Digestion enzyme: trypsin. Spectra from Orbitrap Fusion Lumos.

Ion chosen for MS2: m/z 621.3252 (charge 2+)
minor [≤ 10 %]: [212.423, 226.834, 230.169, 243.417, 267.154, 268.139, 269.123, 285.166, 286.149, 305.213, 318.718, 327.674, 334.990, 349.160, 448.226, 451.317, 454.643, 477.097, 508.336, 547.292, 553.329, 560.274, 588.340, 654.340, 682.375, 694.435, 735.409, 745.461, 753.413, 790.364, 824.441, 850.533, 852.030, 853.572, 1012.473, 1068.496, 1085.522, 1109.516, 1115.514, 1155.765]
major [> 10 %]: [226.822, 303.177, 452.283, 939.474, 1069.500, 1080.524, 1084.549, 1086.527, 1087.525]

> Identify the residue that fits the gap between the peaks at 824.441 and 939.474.
For a gap of 115.033, the match is aspartate (D), with residue mass 115.027.

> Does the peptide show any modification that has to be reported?
Reportable modification: yes; a TMTpro tag on the N-terminus and deamidation on Q3.

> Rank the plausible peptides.
(+304.21)-FTQ(+0.98)AADQR (confident, 99%)

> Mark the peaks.
mz,ion
303.177,y2
939.474,b6
452.283,b1
682.375,b3
753.413,b4
286.149,y2-NH3
560.274,y5
824.441,b5
553.329,b2
305.213,intact tag
790.364,y7
285.166,y2-H2O
735.409,b4-H2O